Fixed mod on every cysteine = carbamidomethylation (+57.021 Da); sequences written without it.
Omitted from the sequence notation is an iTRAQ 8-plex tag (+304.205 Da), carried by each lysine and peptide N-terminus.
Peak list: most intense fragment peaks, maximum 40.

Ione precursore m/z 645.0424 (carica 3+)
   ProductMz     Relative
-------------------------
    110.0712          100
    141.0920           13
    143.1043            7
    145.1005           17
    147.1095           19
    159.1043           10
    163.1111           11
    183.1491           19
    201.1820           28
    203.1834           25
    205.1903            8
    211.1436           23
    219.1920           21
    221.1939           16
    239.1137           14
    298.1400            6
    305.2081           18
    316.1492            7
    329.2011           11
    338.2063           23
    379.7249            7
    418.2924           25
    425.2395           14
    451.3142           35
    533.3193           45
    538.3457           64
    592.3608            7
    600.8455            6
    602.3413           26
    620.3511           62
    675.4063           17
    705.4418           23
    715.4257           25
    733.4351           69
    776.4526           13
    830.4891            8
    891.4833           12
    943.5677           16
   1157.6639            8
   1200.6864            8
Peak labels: {"immonium H": 110.0712, "internal LP-CO": 183.1491, "internal LP": 211.1436, "internal TH": 239.1137, "internal DSL-H2O": 298.1400, "whole tag": 305.2081, "internal DSL": 316.1492, "y3-H2O^2+": 329.2011, "y3^2+": 338.2063, "y4-H2O^2+": 379.7249, "b1": 418.2924, "internal PLVD": 425.2395, "y1": 451.3142, "b2": 533.3193, "y2": 538.3457, "a3": 592.3608, "y8^2+": 600.8455, "b3-H2O": 602.3413, "b3": 620.3511, "y3": 675.4063, "a4": 705.4418, "b4-H2O": 715.4257, "b4": 733.4351, "y4": 776.4526, "b5": 830.4891, "y5": 891.4833, "b6": 943.5677, "b8": 1157.6639, "y8": 1200.6864}
ID: LDSLPLVDTHSK
Match probability: 99%
Other candidates: none in contention
PTMs: only the fixed ones
Formula: C72[13C]14H145N21[15N]2O26
Calculated monoisotopic mass: 1932.1142 Da
Organism: Capra hircus
Measured neutral mass: 1932.105 Da
Specificity: one end was not made by the enzyme

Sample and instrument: The specimen is from Capra hircus. Digested with trypsin. The instrument used was Q Exactive HF.